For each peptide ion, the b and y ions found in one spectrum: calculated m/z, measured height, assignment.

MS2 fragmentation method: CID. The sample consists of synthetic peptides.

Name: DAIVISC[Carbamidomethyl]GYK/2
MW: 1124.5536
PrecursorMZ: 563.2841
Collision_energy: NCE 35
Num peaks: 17
187.071 63 b2
300.155 466 b3
310.176 25 y2
367.198 45 y3
399.224 471 b4
413.710 31 y7²⁺
470.252 204 y8²⁺
512.308 331 b5
527.228 138 y4
599.340 80 b6
614.260 470 y5
727.344 675 y6
759.371 31 b7
816.392 22 b8
826.413 999 y7
939.497 86 y8
979.455 191 b9

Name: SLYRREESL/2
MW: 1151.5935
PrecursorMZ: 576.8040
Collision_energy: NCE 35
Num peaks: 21
201.123 12 b2
219.134 15 y2
317.164 1 y5²⁺
338.698 20 b5²⁺
348.177 8 y3
364.187 3 b3
395.214 10 y6²⁺
403.219 77 b6²⁺
467.741 194 b7²⁺
476.746 76 y7²⁺
477.219 76 y4
511.257 82 b8²⁺
520.288 999 b4
533.288 4 y8²⁺
633.320 24 y5
676.389 7 b5
789.421 9 y6
805.432 5 b6
952.485 2 y7
1021.506 1 b8
1065.569 1 y8

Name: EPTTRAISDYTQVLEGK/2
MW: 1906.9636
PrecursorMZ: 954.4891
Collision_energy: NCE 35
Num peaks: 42
328.150 6 b3
333.177 28 y3
446.261 75 y4
469.253 6 y8²⁺
486.243 15 b9²⁺
526.767 29 y9²⁺
545.329 60 y5
567.775 22 b10²⁺
570.283 11 y10²⁺
585.299 17 b5
618.299 26 b11²⁺
656.336 40 b6
662.343 15 y12²⁺
673.388 51 y6
682.328 48 b12²⁺
731.862 66 b13²⁺
740.394 37 y13²⁺
769.420 67 b7
774.436 209 y7
788.404 25 b14²⁺
790.918 23 y14²⁺
841.441 89 y15²⁺
852.926 21 b15²⁺
856.452 60 b8
881.436 158 b16²⁺
889.968 999 y16²⁺
937.499 400 y8
971.479 227 b9
1052.526 48 y9
1134.543 45 b10
1139.558 96 y10
1235.590 47 b11
1252.642 21 y11
1323.679 69 y12
1363.649 90 b12
1462.717 138 b13
1479.780 11 y13
1575.801 123 b14
1580.828 8 y14
1704.844 147 b15
1761.865 43 b16
1778.928 8 y16